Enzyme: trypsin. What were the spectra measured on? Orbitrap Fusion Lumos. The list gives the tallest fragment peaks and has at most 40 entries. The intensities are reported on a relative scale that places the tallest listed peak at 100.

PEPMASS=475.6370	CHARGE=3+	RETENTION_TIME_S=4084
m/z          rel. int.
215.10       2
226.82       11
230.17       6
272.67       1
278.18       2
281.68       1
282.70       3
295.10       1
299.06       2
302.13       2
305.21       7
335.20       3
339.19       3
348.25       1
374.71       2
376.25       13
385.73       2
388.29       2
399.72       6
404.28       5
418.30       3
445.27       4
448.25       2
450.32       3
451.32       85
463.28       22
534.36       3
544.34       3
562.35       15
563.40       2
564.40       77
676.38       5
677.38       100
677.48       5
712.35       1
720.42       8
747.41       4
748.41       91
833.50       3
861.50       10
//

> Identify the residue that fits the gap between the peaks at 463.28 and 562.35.
A gap of 99.07 fits valine (V), residue mass 99.07.

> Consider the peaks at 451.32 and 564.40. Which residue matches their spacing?
The difference is 113.08, which corresponds to leucine or isoleucine (L/I), residue mass 113.08.

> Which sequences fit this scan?
1. (+304.21)-ASVDAILK(+304.21), probability 0.99

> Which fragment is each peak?
mz,ion
215.10,internal VD
282.70,y2++
302.13,internal SVD
305.21,cleaved tag
348.25,a1
376.25,b1
445.27,b2-H2O
451.32,y1
463.28,b2
534.36,a3
544.34,b3-H2O
562.35,b3
564.40,y2
677.38,b4
677.48,y3
720.42,a5
748.41,b5
833.50,a6
861.50,b6

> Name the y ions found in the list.
y1, y2 and y3.

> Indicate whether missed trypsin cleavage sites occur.
No missed cleavages.

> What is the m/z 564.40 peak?
What appears at m/z 564.40 is y2, namely the last 2 residues (LK), charge 1+.